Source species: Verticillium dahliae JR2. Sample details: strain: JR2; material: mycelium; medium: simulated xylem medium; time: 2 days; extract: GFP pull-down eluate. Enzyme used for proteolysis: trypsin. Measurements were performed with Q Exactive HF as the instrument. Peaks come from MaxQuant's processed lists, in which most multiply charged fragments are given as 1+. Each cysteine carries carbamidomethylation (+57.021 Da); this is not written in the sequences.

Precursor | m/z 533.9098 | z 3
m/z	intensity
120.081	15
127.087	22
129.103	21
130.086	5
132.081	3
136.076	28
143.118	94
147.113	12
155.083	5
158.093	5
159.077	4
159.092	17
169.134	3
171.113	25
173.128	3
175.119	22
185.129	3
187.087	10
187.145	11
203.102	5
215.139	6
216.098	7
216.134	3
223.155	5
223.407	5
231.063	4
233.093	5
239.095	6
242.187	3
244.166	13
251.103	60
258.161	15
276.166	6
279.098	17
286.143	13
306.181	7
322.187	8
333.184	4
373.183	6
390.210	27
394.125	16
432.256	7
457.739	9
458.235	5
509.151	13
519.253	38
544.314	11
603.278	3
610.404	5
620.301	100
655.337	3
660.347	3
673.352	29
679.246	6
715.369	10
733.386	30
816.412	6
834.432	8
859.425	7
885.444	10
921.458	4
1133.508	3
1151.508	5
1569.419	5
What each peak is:
175.119 y1 +R
276.166 y2 +T
390.210 y3 +N
519.253 y4 +E
620.301 y5 +T
733.386 y6 +L
834.432 y7 +T
921.458 y8 +S
1151.508 y10 +DD
171.113 b2 +AV
286.143 b3 +D
158.093 y1-NH3
373.183 y3-NH3
603.278 y5-NH3
715.369 y6-H2O
1133.508 y10-H2O
143.118 a2
187.145 internal-TL-CO
215.139 internal-TL
216.098 internal-NT
231.063 internal-DD
251.103 internal-DY-CO
279.098 internal-DY
394.125 internal-DYD
509.151 internal-DYDD
136.076 immonium Y
Peptide: AVDYDDSTLTENTR
Estimated confidence: 0.99
Modifications: none; Calculated mass: 1598.7060 Da; Matched intensity: 65%; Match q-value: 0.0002; Order not shown by the fragments: A1-V2